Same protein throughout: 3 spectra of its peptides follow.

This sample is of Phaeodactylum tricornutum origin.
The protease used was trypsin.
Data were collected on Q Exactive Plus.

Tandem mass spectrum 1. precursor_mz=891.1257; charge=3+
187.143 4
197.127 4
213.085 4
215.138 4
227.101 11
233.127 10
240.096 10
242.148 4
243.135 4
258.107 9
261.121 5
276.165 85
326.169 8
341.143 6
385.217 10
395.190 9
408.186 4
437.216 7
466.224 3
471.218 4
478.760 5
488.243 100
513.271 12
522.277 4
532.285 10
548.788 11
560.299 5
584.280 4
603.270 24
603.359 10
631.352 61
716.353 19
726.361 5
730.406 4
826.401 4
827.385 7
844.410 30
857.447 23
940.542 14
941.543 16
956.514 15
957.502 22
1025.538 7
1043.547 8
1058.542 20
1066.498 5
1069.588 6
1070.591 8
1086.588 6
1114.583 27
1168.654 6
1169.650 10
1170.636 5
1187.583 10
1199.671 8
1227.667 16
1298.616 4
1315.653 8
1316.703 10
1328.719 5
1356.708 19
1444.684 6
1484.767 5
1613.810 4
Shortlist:
1. RLDFVPEVSALEQETIQIDPDTR: very high
Explained peaks: 187.14: int TI-CO, 197.13: int VP, 213.09: int DP, 215.14: int TI, 227.10: int PE, 240.10: int EQ-H2O, 242.15: int IQ, 243.14: int LE, 258.11: int EQ, 276.17: y2, 326.17: int VPE, 385.22: b3, 471.22: y4-NH3, 478.76: b8 2+, 488.24: y4, 513.27: b9-H2O 2+, 522.28: b9 2+, 532.29: b4, 548.79: b10-H2O 2+, 603.27: y5, 603.36: a5, 631.35: b5, 716.35: y6, 826.40: y7-H2O, 827.39: y7-NH3, 844.41: y7, 857.45: b7, 956.51: b8, 957.50: y8, 1025.54: b9-H2O, 1043.55: b9, 1058.54: y9, 1086.59: a10, 1114.58: b10, 1187.58: y10, 1199.67: a11, 1227.67: b11, 1298.62: y11-NH3, 1315.65: y11, 1328.72: a12, 1356.71: b12, 1444.68: y12, 1484.77: b13, 1613.81: b14
Looks chimeric with: FGPYFVEPIVAGLNEK [z=2] - 560.30: y5, 730.41: y7, 940.54: y9, 1069.59: y10, 1168.65: y11

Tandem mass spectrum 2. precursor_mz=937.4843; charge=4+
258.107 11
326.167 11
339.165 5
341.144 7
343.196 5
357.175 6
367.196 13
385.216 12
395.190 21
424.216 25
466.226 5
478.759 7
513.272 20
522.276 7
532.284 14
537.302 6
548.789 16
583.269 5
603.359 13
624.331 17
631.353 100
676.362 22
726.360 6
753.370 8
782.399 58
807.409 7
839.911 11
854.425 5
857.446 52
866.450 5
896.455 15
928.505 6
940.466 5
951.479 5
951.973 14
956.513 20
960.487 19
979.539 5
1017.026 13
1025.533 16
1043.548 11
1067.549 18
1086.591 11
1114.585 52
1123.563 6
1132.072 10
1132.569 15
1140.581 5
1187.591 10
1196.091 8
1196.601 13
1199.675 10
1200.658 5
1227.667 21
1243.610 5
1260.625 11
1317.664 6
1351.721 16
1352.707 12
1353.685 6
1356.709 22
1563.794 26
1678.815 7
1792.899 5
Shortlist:
1. RLDFVPEVSALEQETIQIDPDTRDLLESLGYGK: very high
Explained peaks: 258.11: int EQ, 326.17: int VPE, 343.20: int TIQ, 357.18: int QID, 367.20: y3, 385.22: b3, 424.22: y4, 478.76: b8 2+, 513.27: b9-H2O 2+, 522.28: b9 2+, 532.28: b4, 537.30: y5, 548.79: b10-H2O 2+, 603.36: a5, 624.33: y6, 631.35: b5, 676.36: y12 2+, 753.37: y7, 782.40: y14 2+, 807.41: b14 2+, 839.91: y15 2+, 857.45: b7, 866.45: y8, 896.46: y16 2+, 951.48: y17-H2O 2+, 951.97: y17-NH3 2+, 956.51: b8, 960.49: y17 2+, 979.54: y9, 1017.03: y18 2+, 1025.53: b9-H2O, 1043.55: b9, 1067.55: y19 2+, 1086.59: a10, 1114.59: b10, 1123.56: y20-NH3 2+, 1132.07: y20 2+, 1132.57: b20-NH3 2+, 1187.59: y21-NH3 2+, 1196.09: y21 2+, 1196.60: y21 2+ M+1, 1199.68: a11, 1227.67: b11, 1260.63: y22 2+, 1351.72: y12, 1356.71: b12, 1563.79: y14, 1678.82: y15

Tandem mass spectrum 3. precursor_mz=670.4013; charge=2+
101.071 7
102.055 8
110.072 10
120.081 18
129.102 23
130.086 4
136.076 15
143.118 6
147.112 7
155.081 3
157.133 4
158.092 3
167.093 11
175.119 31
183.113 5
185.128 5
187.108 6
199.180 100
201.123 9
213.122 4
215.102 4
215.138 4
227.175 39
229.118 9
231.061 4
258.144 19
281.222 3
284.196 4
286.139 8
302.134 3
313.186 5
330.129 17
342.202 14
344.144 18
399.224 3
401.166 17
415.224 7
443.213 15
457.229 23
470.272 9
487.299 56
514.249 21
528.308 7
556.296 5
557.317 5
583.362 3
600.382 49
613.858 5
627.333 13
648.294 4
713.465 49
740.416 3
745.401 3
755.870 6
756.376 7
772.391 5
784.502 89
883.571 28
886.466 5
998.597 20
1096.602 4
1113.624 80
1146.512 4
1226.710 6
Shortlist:
1. IIDDVAILPSKR: very high
Explained peaks: 157.13: int AI-CO, 158.09: y1-NH3, 175.12: y1, 185.13: int AI, 187.11: int DV-CO, 199.18: a2, 201.12: int ID-CO, 215.10: int DV, 227.18: b2, 229.12: int ID, 231.06: int DD, 284.20: int VAI, 286.14: int DVA, 313.19: int PSK, 330.13: int DDV, 342.20: b3, 344.14: int IDD, 399.22: int DVAI, 401.17: int DDVA, 443.21: int IDDV, 457.23: b4, 470.27: y4-NH3, 487.30: y4, 556.30: b5, 557.32: y10 2+, 600.38: y5, 613.86: y11 2+, 627.33: b6, 713.47: y6, 740.42: b7, 784.50: y7, 883.57: y8, 998.60: y9, 1096.60: y10-NH3, 1113.62: y10, 1226.71: y11

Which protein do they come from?
40S ribosomal protein S17 (PTTT1_LOCUS51607, A0A8J9X8E5).

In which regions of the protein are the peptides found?
IIDDVAILPSKR (32-43), RLDFVPEVSALEQETIQIDPDTR (79-101), RLDFVPEVSALEQETIQIDPDTRDLLESLGYGK (79-111).

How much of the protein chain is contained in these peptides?
Sequence coverage: 45/124 residues, 36%.